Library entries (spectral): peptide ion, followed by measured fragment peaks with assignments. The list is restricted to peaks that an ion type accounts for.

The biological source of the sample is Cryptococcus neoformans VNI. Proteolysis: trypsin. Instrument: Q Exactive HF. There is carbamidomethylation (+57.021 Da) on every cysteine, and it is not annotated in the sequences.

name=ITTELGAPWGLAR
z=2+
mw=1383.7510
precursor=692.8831
# m/e  INTENSITY  Ion
74.061  6  imm(T)
86.097  62  imm(L/I)
175.119  9  y1
185.092  7  internal TT-H2O
187.144  44  a2
197.128  20  b2-H2O
203.103  13  internal TT
213.087  6  internal TE-H2O
215.139  48  b2
231.097  40  internal TE
243.134  9  internal EL
246.156  21  y2
298.176  35  b3-H2O
314.134  10  internal TTE-H2O
326.171  8  internal TEL-H2O
332.145  21  internal TTE
344.181  20  internal TEL
401.203  10  internal TELG
416.261  9  y4
417.234  8  a4
427.218  31  b4-H2O
445.229  57  b4
530.318  12  a5
540.302  14  b5-H2O
558.312  12  b5
576.810  8  y11-H2O++
602.339  6  y5
668.362  7  b7-H2O
686.372  7  b7
699.392  100  y6
770.430  20  y7
827.451  60  y8
940.541  7  y9
//
Conf.: firm

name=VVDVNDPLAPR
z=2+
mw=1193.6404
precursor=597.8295
# m/e  INTENSITY  Ion
70.066  43  imm(P)
72.081  95  imm(V)
86.097  45  imm(L/I)
171.149  100  a2
175.119  7  y1
187.108  18  internal VD-CO
199.144  57  b2
215.102  12  internal VD
272.171  29  y2
314.170  49  b3
343.209  10  y3
553.345  50  y5
668.371  8  y6
782.414  14  y7
//
Conf.: firm